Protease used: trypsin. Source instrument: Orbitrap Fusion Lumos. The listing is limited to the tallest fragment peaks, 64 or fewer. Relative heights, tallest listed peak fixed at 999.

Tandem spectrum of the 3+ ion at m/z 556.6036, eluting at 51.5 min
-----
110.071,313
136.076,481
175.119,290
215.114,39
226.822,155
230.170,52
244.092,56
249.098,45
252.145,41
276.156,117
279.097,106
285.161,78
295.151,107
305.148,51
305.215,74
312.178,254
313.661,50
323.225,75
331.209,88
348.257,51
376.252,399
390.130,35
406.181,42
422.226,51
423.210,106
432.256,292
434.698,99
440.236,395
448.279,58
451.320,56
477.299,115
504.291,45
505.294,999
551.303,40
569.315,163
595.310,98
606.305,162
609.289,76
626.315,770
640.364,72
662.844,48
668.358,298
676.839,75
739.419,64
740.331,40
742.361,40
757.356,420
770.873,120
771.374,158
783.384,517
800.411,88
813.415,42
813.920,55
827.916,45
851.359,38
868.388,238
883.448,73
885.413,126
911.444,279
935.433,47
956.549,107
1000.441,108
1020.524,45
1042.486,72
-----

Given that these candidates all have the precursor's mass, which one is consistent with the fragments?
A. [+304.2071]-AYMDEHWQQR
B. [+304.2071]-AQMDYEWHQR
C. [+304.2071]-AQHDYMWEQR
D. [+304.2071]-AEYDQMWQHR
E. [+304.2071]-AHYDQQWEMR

It's D: [+304.2071]-AEYDQMWQHR.

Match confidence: high, 99%
Peak assignments: b2 at 505.29; y4 at 626.32; b4 at 783.38; imm Y at 136.08; y5 at 757.36; b1 at 376.25; y3 at 440.24; imm H at 110.07; b3 at 668.36; y1 at 175.12; b5 at 911.44; y2 at 312.18; y6-NH3 at 868.39; y6 at 885.41; a2 at 477.30; y7 at 1000.44; y2-NH3 at 295.15; y3-NH3 at 423.21; int. YD at 279.10; y6-NH3++ at 434.70; y4-NH3 at 609.29; tag ion at 305.22; a5 at 883.45; b6 at 1042.49; a3 at 640.36; int. DQ at 244.09; y3-H2O at 422.23; a1 at 348.26; y4-NH3++ at 305.15; y4++ at 313.66; y5-NH3 at 740.33
Likely co-fragmented peptide: [+304.2071]-GEDLREQGYMGLHTVGR, 4+, precursor 556.29. Ions: y3 at 331.21; y4 at 432.26; y5 at 569.32; b3 at 606.31; y7 at 739.42